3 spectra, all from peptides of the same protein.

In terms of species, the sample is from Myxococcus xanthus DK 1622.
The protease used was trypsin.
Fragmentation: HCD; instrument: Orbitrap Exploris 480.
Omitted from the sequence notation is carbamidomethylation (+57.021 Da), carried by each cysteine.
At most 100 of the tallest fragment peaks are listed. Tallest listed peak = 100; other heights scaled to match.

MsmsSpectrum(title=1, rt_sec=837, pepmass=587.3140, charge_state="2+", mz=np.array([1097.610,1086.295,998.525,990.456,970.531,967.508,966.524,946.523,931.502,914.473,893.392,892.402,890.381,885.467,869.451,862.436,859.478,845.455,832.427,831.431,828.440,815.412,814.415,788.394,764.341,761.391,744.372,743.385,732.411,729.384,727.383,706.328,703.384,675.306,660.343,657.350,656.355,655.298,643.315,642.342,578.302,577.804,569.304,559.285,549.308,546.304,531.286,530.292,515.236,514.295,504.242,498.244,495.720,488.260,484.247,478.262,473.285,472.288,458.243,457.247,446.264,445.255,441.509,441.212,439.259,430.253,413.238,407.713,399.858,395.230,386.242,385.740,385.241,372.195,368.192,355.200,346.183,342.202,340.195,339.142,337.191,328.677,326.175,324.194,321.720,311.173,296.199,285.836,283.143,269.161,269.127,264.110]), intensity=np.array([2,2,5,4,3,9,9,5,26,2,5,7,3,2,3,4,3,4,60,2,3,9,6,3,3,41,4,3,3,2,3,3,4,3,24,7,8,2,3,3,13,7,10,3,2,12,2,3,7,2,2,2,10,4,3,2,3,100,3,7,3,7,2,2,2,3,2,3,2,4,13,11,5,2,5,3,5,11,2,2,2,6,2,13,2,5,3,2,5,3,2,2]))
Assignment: ELVATNTVNGR, 0.99
Fragment annotation: 346.183 y3 | 445.255 y4 | 546.304 y5 | 660.343 y6 | 761.391 y7 | 832.427 y8 | 931.502 y9 | 342.202 b3 | 413.238 b4 | 514.295 b5 | 729.384 b7 | 828.440 b8 | 642.342 y6-H2O | 643.315 y6-NH3 | 743.385 y7-H2O | 744.372 y7-NH3 | 372.195 y7-H2O^2 | 814.415 y8-H2O | 815.412 y8-NH3 | 407.713 y8-H2O^2 | 914.473 y9-NH3 | 457.247 y9-H2O^2 | 324.194 b3-H2O | 395.230 b4-H2O | 578.302 precursor-H2O^2

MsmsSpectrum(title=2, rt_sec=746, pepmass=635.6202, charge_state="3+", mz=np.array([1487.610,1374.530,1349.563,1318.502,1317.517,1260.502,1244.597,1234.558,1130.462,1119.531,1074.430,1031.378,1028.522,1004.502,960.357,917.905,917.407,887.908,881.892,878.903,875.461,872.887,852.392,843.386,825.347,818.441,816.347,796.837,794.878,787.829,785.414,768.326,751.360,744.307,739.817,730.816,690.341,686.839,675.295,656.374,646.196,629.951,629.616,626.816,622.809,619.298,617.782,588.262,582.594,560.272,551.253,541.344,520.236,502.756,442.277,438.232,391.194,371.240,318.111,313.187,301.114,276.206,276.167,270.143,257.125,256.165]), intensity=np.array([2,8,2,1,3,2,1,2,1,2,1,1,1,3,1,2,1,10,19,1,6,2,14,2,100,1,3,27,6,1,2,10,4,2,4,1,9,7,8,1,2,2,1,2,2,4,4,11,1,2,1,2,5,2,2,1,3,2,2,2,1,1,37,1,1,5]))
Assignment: AALGGGEDDDEGKAVEDTR, 0.99
Fragment annotation: 276.167 y2 | 391.194 y3 | 520.236 y4 | 619.298 y5 | 690.341 y6 | 818.441 y7 | 875.461 y8 | 438.232 y8^2 | 1004.502 y9 | 502.756 y9^2 | 1119.531 y10 | 560.272 y10^2 | 1234.558 y11 | 617.782 y11^2 | 675.295 y12^2 | 739.817 y13^2 | 768.326 y14^2 | 796.837 y15^2 | 825.347 y16^2 | 881.892 y17^2 | 588.262 y17^3 | 917.407 y18^2 | 256.165 b3 | 313.187 b4 | 730.816 y13-H2O^2 | 787.829 y15-H2O^2 | 816.347 y16-H2O^2 | 872.887 y17-H2O^2 | 629.616 precursor-H2O^3 | 629.951 precursor-NH3^3 | 301.114 internal GGGE | 917.905 y18^2 M+1

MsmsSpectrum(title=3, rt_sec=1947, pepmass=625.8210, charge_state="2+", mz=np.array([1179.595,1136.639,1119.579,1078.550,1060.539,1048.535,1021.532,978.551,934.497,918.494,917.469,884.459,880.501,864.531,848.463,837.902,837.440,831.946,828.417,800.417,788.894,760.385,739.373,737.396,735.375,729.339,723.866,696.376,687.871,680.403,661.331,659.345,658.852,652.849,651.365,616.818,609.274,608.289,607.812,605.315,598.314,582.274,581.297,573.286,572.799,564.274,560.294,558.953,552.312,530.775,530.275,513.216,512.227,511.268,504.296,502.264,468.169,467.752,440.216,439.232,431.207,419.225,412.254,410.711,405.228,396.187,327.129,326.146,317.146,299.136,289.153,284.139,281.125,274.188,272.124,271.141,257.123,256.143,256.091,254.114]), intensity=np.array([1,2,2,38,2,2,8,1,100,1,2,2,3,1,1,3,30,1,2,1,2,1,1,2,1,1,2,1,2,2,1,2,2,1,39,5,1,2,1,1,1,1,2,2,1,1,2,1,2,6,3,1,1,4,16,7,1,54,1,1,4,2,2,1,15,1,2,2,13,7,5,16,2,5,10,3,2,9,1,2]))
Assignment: ATGSPWFVMVR, 0.99
Fragment annotation: 274.188 y2 | 405.228 y3 | 504.296 y4 | 651.365 y5 | 837.440 y6 | 419.225 y6^2 | 934.497 y7 | 467.752 y7^2 | 1021.532 y8 | 511.268 y8^2 | 1078.550 y9 | 1179.595 y10 | 317.146 b4 | 410.711 y6-NH3^2 | 917.469 y7-NH3 | 502.264 y8-H2O^2 | 1060.539 y9-H2O | 530.775 y9-H2O^2 | 581.297 y10-H2O^2 | 299.136 b4-H2O | 396.187 b5-H2O | 729.339 b7-H2O | 289.153 a4 | 616.818 precursor-H2O^2 | 256.143 internal PW-CO | 284.139 internal PW | 431.207 internal PWF | 530.275 internal PWFV | 760.385 internal PWFVMV

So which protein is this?
MJ0042 family finger-like domain protein (MXAN_5723, Q1D0G2).

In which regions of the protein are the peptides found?
ATGSPWFVMVR (110-120), ELVATNTVNGR (134-144), AALGGGEDDDEGKAVEDTR (309-327).

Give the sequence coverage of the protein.
Coverage 7% (41/577 residues).